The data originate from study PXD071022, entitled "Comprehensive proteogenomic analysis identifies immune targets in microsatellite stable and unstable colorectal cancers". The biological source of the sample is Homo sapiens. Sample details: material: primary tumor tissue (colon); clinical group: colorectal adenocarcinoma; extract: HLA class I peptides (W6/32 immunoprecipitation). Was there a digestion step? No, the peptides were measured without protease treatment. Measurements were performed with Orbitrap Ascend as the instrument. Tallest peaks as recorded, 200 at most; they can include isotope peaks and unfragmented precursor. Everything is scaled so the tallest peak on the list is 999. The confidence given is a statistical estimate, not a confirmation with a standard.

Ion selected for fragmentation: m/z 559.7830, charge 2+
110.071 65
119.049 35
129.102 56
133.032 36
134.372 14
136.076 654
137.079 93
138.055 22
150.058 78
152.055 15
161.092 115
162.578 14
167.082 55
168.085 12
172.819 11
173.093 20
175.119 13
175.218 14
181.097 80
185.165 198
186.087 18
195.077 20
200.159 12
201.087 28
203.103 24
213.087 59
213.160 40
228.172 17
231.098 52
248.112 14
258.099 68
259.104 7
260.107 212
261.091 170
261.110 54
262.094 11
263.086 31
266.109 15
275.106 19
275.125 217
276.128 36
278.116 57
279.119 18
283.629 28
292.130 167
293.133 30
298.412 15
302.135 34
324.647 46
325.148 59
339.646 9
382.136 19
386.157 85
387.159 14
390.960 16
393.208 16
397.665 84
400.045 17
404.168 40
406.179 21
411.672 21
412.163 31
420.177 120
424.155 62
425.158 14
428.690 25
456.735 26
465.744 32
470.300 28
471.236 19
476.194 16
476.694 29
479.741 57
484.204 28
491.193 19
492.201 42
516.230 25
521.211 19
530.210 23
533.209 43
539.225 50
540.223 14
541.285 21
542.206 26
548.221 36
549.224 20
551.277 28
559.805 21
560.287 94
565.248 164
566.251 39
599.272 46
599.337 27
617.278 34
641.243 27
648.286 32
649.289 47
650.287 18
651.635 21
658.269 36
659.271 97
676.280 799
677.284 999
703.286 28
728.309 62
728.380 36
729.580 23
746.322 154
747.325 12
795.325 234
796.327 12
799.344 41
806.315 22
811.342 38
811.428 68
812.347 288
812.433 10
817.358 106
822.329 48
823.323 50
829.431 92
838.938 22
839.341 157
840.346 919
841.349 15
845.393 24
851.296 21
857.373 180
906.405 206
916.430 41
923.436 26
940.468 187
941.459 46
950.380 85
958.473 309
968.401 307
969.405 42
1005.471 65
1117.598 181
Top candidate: IVKEEETEAA
Chance of being right: 0.90
Could also be: none
Molecular formula: C47H79N11O20 | Cleavages seen: 7 of 9 | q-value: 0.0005 | Organism: Homo sapiens | Order taken from the database: K3-E4
Interpreted peaks: 161.092 y2; 906.405 y8; 1005.471 y9; 213.160 b2; 470.300 b4; 599.337 b5; 728.380 b6; 829.431 b7; 958.473 b8; 479.741 b8 2+; 811.428 b7-H2O; 940.468 b8-H2O; 185.165 a2; 812.433 b7-H2O iso1
Probable co-eluting peptide: HHESGQYQM/2 at m/z 558.73, with 150.058 y1; 275.125 b2; 278.116 y2; 404.168 b3; 548.221 b5; 676.280 b6; 839.341 b7